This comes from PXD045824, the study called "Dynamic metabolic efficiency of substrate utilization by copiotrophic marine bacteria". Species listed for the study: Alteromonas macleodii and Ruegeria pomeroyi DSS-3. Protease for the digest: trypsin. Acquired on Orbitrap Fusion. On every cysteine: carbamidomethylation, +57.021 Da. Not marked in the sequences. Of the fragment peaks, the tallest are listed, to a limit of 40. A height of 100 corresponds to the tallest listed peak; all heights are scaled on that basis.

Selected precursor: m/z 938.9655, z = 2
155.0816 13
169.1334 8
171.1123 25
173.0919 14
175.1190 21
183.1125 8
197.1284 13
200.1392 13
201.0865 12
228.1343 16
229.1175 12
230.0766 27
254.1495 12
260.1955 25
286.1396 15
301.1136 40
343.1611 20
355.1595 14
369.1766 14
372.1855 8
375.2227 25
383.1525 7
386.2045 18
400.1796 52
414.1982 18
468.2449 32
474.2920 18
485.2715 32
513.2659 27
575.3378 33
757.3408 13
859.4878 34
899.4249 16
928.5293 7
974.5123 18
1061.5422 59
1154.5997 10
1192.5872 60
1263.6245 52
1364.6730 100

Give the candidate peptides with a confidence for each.
VADNITAMSDGNLTVDLK
Match probability: 99%
Runners-up: nothing close

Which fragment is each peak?
ion	m/z
int TA-H2O	155.0816
b2	171.1123
int TA	173.0919
int NI-CO	200.1392
int NI	228.1343
int DL	229.1175
int DN	230.0766
y2	260.1955
b3	286.1396
int ADN	301.1136
int DNI	343.1611
a4	372.1855
y3	375.2227
b4-NH3	383.1525
int GNLT	386.2045
b4	400.1796
int ADNI	414.1982
y4	474.2920
a5	485.2715
b5	513.2659
y5	575.3378
y8	859.4878
y9	974.5123
y10	1061.5422
y11	1192.5872
y12	1263.6245
y13	1364.6730